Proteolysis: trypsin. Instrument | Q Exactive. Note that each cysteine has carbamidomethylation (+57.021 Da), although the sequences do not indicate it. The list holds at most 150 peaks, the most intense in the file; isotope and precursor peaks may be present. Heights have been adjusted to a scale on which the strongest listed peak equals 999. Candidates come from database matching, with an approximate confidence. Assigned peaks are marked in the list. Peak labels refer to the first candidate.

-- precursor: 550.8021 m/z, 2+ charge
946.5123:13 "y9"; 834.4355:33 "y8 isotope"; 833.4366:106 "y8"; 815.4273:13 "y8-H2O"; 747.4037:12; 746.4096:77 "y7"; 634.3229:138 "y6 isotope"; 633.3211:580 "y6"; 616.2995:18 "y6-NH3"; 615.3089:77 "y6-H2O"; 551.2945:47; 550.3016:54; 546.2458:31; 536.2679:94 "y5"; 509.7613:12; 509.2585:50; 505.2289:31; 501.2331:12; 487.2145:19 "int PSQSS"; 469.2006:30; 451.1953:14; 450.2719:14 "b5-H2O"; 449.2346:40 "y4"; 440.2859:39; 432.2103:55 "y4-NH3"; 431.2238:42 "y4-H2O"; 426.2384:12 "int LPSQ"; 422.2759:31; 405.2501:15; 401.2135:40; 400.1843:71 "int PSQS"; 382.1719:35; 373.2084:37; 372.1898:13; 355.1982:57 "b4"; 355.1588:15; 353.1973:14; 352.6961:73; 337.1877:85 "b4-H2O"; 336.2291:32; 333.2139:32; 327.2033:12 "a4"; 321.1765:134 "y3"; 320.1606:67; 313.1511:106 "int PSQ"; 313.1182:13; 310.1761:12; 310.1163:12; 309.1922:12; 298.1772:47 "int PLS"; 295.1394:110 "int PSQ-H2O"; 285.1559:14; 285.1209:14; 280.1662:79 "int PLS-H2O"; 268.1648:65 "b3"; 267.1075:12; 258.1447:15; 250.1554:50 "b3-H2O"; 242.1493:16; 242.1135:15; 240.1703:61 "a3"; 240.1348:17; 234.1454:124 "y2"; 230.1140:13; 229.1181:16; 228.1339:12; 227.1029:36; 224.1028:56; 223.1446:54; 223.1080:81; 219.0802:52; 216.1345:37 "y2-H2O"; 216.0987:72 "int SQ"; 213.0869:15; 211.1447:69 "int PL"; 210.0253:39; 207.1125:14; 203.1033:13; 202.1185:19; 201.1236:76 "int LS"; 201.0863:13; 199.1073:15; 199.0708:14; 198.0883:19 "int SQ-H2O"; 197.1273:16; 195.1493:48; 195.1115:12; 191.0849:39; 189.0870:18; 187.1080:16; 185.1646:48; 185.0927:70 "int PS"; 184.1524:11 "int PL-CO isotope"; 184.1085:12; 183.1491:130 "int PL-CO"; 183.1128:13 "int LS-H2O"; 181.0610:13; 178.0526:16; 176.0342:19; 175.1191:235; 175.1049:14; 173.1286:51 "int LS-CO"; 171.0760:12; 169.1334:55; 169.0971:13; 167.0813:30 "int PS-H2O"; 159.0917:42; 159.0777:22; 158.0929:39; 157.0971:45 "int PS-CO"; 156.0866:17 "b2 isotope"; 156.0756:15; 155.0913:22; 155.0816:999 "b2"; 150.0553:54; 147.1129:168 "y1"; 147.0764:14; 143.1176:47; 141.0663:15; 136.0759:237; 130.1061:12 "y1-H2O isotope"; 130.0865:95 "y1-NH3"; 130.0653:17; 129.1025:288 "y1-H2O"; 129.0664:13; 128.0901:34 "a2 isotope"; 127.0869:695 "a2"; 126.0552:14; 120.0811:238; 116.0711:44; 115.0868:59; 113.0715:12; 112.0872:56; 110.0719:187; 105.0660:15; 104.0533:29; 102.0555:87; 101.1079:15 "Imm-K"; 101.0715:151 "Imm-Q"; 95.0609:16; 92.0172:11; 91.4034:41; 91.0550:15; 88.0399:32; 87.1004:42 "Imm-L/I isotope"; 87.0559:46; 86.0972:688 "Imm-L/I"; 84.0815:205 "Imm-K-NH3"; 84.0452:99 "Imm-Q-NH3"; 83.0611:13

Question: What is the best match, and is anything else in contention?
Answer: GPLSLPSQSSK [confident, 99%]